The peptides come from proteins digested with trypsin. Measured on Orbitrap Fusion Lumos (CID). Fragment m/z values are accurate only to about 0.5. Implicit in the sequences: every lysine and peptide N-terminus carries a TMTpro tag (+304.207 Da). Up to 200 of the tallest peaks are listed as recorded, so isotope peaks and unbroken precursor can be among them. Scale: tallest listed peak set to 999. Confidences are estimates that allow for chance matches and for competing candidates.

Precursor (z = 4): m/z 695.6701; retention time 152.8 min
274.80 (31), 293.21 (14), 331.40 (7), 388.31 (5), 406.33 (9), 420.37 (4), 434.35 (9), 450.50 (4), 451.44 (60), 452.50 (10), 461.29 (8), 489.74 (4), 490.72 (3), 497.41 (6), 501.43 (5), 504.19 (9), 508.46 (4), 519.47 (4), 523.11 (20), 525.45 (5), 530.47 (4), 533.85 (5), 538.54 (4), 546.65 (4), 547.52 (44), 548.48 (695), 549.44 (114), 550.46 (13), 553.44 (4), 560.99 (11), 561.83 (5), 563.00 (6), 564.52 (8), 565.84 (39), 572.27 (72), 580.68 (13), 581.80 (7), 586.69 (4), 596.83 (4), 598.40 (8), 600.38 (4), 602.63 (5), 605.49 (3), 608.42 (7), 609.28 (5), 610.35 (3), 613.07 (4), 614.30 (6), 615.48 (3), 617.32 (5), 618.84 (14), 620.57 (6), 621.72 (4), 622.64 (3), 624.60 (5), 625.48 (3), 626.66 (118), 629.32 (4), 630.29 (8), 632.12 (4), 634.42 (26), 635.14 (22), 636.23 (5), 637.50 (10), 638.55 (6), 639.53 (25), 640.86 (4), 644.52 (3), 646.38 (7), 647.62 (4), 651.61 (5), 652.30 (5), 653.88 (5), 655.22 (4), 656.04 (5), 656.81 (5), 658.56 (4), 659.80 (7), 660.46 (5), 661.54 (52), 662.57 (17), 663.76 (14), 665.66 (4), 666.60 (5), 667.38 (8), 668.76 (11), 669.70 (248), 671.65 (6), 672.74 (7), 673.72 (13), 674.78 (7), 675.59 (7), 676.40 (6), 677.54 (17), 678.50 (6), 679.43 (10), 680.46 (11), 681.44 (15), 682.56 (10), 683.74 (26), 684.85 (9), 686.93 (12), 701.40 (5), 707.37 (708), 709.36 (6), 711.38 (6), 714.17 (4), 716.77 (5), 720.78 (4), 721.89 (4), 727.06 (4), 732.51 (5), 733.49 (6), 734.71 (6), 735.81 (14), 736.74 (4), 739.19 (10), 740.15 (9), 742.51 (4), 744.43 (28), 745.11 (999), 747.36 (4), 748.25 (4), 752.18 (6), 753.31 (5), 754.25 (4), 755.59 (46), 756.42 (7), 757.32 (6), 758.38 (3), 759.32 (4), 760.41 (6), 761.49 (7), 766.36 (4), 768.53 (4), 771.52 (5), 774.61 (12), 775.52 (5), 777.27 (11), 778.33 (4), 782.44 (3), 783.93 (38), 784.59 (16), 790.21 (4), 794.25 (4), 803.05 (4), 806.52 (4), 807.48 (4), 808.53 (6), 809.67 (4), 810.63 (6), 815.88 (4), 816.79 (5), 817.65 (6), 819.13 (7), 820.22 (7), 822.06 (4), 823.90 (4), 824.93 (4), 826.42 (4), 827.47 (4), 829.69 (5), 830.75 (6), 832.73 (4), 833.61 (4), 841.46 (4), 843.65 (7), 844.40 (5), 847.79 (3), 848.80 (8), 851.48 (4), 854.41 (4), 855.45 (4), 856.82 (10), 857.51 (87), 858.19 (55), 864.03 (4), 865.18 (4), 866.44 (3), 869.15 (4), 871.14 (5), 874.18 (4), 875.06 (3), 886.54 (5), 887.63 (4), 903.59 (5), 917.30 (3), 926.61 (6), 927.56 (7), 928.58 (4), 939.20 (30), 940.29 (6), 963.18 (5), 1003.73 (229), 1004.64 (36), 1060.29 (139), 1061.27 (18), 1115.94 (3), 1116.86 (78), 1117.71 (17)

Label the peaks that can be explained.
451.44 y1 +K, 548.48 y2 +P, 274.80 y2^2, 661.54 y3 +I, 634.42 b6^2, 755.59 b8^2 +LE, 783.93 b9^2 +G, 939.20 b11^2 +FY, 1003.73 b12^2 +E, 1060.29 b13^2 +I, 1116.86 b14^2 +I, 857.51 b10^2 or y12-17^2, 452.50 y1+i, 549.44 y2+i, 662.57 y3+i

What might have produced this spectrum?
KQLAAFLEGFYEIIPK
Confidence: 99%

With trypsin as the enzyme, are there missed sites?
Cleavage was missed after K1, for a total of 1.

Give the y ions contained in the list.
y1, y2 and y3.

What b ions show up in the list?
b6, b8, b9, b11, b12, b13 and b14.

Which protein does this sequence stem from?
E3 ubiquitin-protein ligase HUWE1 (HUWE1, Q7Z6Z7), residues 4221 to 4236.